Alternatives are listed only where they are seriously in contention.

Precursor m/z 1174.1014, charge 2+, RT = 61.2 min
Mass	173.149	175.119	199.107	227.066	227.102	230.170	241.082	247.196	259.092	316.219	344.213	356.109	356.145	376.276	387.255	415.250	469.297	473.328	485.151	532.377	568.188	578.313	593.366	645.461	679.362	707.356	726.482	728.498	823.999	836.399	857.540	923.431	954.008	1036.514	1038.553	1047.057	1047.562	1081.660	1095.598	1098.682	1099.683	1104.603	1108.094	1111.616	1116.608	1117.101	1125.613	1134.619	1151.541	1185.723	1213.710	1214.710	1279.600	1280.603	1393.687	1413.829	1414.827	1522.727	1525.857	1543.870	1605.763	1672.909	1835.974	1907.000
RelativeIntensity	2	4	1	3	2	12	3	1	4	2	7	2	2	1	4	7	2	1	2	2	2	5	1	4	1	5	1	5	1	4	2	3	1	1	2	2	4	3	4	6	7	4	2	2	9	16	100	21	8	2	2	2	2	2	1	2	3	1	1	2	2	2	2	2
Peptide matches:
#1 [+229.1629]-NAYEESLDQLET[+79.9663]LK[+229.1629]R | very high
Modified residues: a TMT 6/10/11-plex tag on the N-terminus, phosphorylation on T12 and a TMT 6/10/11-plex tag on K14; Formula: C93[13C]8H166N23[15N]2O36P; Calculated mass: 2346.1874 Da; Intensity explained: 31%; Cleavages seen: 12 of 14; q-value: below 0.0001; Precursor neutral mass: 2346.188 Da; Residues the ladder does not order: L10-T12
Peaks accounted for: 230.170 [cleaved tag], 1151.541 [b8], 344.213 [b1], 415.250 [b2], 1099.683 [y7-H3PO4 M+1], 1098.682 [y7-H3PO4], 578.313 [b3], 728.498 [y4-H3PO4], 707.356 [b4], 836.399 [b5], 175.119 [y1], 645.461 [y3], 387.255 [a2], 923.431 [b6], 1214.710 [y8-H3PO4 M+1], 1213.710 [y8-H3PO4], 1280.603 [b9 M+1], 532.377 [y2], 857.540 [y5-H3PO4], 1413.829 [y10-H3PO4], 1279.600 [b9], 316.219 [a1], 679.362 [a4], 1036.514 [b7]

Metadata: The sample was prepared from Mus musculus. Sample conditions: strain: C57BL/6J; material: quadriceps muscle; extract: TiO2 phosphopeptide enrichment (acetyl-lysine flow-through); sex: female; mixed groups: young, aged, aged + Corylin, pooled reference. Peptides were produced with trypsin as the protease. Recorded on Orbitrap Fusion Lumos.